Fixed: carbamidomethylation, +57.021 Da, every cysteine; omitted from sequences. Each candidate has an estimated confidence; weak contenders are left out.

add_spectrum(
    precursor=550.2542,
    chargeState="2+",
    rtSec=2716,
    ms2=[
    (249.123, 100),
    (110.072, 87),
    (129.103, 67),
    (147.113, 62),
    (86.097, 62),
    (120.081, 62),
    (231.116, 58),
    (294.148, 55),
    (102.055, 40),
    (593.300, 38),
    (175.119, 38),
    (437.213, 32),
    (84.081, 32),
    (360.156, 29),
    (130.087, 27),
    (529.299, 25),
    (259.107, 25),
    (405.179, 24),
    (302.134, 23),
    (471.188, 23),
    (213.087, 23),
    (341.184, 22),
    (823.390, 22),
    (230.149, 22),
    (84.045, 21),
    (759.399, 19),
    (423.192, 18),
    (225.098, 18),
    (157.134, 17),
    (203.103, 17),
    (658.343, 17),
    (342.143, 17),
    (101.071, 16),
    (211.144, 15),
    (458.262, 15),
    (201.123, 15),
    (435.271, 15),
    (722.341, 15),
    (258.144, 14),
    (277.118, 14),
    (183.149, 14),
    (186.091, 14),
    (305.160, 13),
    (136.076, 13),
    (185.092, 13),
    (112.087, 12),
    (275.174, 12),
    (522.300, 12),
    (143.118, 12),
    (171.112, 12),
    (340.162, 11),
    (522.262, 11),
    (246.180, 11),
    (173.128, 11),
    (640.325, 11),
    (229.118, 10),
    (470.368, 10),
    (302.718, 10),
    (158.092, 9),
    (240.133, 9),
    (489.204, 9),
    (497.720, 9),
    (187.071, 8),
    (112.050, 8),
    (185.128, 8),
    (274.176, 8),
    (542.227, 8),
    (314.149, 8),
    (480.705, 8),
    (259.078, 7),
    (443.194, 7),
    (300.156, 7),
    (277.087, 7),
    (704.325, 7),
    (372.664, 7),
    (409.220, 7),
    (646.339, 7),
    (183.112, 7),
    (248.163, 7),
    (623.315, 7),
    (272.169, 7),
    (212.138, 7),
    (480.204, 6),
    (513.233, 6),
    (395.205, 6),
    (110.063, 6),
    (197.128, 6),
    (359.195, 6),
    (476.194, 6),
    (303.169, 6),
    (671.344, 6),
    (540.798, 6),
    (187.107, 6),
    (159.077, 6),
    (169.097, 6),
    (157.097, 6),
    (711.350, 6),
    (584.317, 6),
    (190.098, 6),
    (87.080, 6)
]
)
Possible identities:
1. EFTEAVEM(+15.99)K, 0.99
Mods: oxidation on M8
Calculated monoisotopic mass: 1098.4903 Da
Mass error: +3.2 ppm
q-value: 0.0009
Source protein: Mitochondrial prohibitin complex protein 1 (phb-1, Q9BKU4)
Order taken from the database: E1-F2
What each peak is: 147.113 -> y1, 294.148 -> y2, 423.192 -> y3, 522.262 -> y4, 593.300 -> y5, 722.341 -> y6, 823.390 -> y7, 277.118 -> b2, 129.103 -> y1-18, 130.087 -> y1-17, 230.149 -> y2-64, 359.195 -> y3-64, 405.179 -> y3-18, 458.262 -> y4-64, 529.299 -> y5-64, 658.343 -> y6-64, 704.325 -> y6-18, 259.107 -> b2-18, 360.156 -> b3-18, 489.204 -> b4-18, 102.055 -> a1, 249.123 -> a2, 300.156 -> int(EAV), 302.134 -> int(TEA), 84.045 -> E-18 immonium, 84.081 -> K-17 immonium, 120.081 -> F immonium

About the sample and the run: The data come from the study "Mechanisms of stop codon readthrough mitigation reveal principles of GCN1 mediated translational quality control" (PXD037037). Species in the dataset: Caenorhabditis elegans and Homo sapiens. Proteins were cut into peptides with trypsin. Instrument: Q Exactive HF, HCD.